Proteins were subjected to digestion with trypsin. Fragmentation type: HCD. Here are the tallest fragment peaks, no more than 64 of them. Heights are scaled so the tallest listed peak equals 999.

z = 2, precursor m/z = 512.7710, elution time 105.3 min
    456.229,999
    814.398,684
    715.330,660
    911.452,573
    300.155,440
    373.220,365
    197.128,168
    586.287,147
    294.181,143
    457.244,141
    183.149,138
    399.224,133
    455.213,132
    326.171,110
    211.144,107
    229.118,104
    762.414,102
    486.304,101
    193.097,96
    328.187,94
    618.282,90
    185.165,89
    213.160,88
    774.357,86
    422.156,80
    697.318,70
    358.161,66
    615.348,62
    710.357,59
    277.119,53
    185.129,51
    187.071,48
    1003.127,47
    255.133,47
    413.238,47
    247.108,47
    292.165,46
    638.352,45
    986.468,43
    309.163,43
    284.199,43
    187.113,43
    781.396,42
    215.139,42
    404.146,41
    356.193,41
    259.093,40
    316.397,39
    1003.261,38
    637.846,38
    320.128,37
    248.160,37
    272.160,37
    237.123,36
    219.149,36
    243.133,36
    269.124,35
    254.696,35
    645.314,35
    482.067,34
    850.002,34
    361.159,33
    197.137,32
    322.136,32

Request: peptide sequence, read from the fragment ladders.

The uncharged mass of the precursor at m/z 512.7710 (2+) is 1023.527 Da.

y ions, from the C-terminus, starting at water plus a proton (19.018):
y2 294.181: +275.163 = maybe F + K; order not shown
y3 457.244: +163.063 = Y
y4 586.287: +129.043 = E
y5 715.330: +129.043 = E
y6 814.398: +99.068 = V
y7 911.452: +97.054 = P
Last y ion to MH+: 113.08 = L/I

These singly charged ions give only part of the sequence: LPVEEY[gap 275.163]. Read L as L or I.

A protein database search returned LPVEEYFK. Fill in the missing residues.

- FK: calculated 275.163, observed 275.163
The whole peptide comes to 1023.528 Da, against 1023.527 measured.

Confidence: 0.99
Fragment annotation: [(294.18, "y2"), (457.24, "y3"), (586.29, "y4"), (715.33, "y5"), (814.40, "y6"), (911.45, "y7"), (456.23, "y7(2+)"), (211.14, "b2"), (697.32, "y5-H2O"), (183.15, "a2"), (197.13, "int. PV"), (229.12, "int. VE"), (259.09, "int. EE"), (326.17, "int. PVE"), (358.16, "int. VEE"), (404.15, "int. EEY-H2O"), (422.16, "int. EEY"), (455.21, "int. PVEE"), (618.28, "int. PVEEY")]